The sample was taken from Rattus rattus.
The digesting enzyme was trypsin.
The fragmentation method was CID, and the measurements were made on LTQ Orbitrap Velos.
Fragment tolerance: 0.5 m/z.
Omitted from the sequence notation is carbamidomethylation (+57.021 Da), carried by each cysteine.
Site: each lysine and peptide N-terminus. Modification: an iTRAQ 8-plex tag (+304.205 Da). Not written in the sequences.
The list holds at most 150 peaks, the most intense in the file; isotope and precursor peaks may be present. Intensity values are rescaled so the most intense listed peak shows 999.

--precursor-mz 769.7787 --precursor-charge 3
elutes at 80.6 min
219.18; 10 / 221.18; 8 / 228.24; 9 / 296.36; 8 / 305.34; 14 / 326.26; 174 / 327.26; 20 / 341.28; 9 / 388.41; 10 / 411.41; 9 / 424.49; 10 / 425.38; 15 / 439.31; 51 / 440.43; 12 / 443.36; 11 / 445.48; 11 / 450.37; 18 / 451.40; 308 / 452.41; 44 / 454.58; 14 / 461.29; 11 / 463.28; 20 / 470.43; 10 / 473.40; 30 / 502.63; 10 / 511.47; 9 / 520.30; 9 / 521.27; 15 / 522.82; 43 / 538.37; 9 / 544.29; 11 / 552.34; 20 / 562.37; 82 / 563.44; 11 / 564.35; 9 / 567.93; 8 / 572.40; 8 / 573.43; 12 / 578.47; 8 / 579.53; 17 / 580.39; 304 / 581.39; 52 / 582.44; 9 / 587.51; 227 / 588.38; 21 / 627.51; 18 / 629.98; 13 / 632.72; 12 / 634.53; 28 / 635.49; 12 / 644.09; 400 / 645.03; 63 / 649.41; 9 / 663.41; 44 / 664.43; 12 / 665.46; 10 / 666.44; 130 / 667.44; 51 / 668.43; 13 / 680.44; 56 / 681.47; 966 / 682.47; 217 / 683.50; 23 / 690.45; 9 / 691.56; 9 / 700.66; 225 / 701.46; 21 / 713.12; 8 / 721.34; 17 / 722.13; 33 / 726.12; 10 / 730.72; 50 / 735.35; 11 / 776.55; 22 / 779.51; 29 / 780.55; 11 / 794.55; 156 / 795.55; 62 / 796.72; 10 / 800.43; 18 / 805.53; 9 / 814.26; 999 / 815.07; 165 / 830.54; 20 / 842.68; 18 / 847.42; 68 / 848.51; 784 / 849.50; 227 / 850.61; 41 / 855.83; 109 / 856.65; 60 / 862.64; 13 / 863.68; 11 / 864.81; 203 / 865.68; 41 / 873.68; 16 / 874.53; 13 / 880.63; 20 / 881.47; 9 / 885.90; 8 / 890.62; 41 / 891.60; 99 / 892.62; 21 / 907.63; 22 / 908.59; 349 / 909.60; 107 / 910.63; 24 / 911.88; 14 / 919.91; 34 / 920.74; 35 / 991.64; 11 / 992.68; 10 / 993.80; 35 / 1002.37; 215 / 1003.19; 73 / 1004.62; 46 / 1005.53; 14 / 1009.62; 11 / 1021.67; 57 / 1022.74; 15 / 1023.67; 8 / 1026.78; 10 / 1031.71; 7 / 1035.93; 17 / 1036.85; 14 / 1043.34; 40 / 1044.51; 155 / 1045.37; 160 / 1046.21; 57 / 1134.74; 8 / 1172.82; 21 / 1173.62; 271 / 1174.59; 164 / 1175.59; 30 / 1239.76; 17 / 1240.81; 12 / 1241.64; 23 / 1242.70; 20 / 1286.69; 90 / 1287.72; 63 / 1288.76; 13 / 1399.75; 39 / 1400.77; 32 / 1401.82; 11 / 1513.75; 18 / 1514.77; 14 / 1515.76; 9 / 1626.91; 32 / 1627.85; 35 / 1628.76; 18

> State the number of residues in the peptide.
15 residues in total.

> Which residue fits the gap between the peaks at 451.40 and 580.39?
The two peaks differ by 128.99; this matches glutamate (E), residue mass 129.04.

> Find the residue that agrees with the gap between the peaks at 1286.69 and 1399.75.
The gap equals 113.06 and corresponds to leucine or isoleucine (L/I), which has a residue mass of 113.08.

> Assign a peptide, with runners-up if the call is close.
SELDVPVEILNITEK (very high)

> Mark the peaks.
ion	m/z
b12(2+)	814.26
y3	681.47
b5	848.51
b9(2+)	644.09
y5	908.59
y1	451.40
y2	580.39
b8	1173.62
b5 isotope	849.50
b8(2+)	587.51
b10(2+)	700.66
y3 isotope	682.47
b13(2+)	864.81
b8 isotope	1174.59
y4	794.55
b7	1044.51
y5 isotope	909.60
y5-NH3	891.60
b9	1286.69
y2-H2O	562.37
b9 isotope	1287.72
y4 isotope	795.55
y6	1021.67
y2 isotope	581.39
y10(2+)	730.72
y6-NH3	1004.62
y3-H2O	663.41
y1 isotope	452.41
b7(2+)	522.82
y5-H2O	890.62
b10	1399.75
b12 isotope	1627.85
b12	1626.91
b10 isotope	1400.77
b3	634.53
y4-H2O	776.55
y5-NH3 isotope	892.62
b5-H2O	830.54
y6 isotope	1022.74
y6-NH3 isotope	1005.53
b3 isotope	635.49
y3-H2O isotope	664.43
y2-H2O isotope	563.44

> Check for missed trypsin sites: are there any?
It has none.